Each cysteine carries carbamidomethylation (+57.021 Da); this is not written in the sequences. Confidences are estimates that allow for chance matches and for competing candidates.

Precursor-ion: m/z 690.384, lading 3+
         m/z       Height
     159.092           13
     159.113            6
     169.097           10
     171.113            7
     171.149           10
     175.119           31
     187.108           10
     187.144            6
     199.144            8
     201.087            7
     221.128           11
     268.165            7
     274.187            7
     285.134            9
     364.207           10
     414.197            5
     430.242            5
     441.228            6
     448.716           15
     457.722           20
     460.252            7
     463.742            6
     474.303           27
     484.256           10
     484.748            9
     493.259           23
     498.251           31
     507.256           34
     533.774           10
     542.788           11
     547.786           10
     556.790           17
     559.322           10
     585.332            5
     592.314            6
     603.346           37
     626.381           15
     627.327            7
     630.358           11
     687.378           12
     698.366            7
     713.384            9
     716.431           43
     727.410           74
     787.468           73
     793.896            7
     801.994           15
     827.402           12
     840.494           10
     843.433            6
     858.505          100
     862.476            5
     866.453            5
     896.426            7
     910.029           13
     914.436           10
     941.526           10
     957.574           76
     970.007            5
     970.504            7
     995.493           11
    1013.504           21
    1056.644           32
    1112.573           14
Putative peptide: HFKVDAESVVVAALESLVR [0.99]
Elemental formula: C93H153N25O28; Theoretical neutral mass: 2068.1317 Da; Share of listed intensity explained: 67%; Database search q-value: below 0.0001; Source protein: Pyruvate dehydrogenase E1 component (aceE, Q0RFQ0); Protein positions: 877-895; Neutral mass: 2068.130 Da
Explained peaks: internal SV-28 159.113; internal SV-18 169.097; internal VA 171.113; internal VV-28 171.149; y1 175.119; internal SV 187.108; internal VV 199.144; internal AE 201.087; y2 274.187; b2 285.134; b8-18^2 448.716; b8^2 457.722; y4 474.303; b9-18^2 498.251; b9^2 507.256; b10-18^2 547.786; b10^2 556.790; y5-18 585.332; y5 603.346; b5 627.327; b6 698.366; y6 716.431; y7 787.468; b7 827.402; y8-18 840.494; y8 858.505; b8-18 896.426; b8 914.436; y9 957.574; b9-18 995.493; b9 1013.504; y10 1056.644; b10 1112.573

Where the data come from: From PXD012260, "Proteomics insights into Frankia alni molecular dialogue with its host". The specimen is from Frankia alni ACN14a. Experimental condition: strain: ACN14a. Proteins were cut into peptides with trypsin. Recorded on Q Exactive.